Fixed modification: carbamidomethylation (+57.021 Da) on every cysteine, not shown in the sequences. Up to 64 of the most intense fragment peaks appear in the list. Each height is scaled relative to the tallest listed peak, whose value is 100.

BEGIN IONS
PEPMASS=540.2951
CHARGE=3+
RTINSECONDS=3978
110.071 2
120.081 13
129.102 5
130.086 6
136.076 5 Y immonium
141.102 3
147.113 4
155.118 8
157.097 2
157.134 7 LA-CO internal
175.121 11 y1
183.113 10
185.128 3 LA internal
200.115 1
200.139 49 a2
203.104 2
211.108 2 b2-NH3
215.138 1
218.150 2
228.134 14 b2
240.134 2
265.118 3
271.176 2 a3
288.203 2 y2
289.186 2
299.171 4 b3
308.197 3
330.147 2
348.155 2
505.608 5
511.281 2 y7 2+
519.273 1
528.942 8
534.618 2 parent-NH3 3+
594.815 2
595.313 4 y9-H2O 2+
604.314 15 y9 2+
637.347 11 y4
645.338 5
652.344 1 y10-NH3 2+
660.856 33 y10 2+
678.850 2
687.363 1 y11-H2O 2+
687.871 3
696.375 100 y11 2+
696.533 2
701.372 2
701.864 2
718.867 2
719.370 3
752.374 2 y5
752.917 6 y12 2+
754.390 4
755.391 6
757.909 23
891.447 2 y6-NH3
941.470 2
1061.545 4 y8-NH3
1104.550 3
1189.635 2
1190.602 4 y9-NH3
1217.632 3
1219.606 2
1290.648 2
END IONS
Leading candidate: NLALEGLRDWYIR
Probability: 0.99
Modified residues: none; Molecular formula: C74H115N21O20; Intensity explained: 64%; Bond coverage: 9 of 12; Observed mass: 1617.863 Da

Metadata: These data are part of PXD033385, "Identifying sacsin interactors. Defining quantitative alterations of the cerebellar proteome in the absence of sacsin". The study covers Homo sapiens and Mus musculus. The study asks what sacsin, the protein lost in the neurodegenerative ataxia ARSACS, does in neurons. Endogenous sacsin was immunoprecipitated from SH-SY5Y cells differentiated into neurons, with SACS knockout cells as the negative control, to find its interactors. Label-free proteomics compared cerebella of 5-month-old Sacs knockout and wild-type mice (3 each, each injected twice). Recorded for this sample: strain: C57BL/6; material: cerebellum; genotype: Sacs knockout; extract: whole tissue lysate (8 M urea); method: Orbitrap Exploris 480. Proteins were subjected to digestion with trypsin. Fragmentation method: HCD.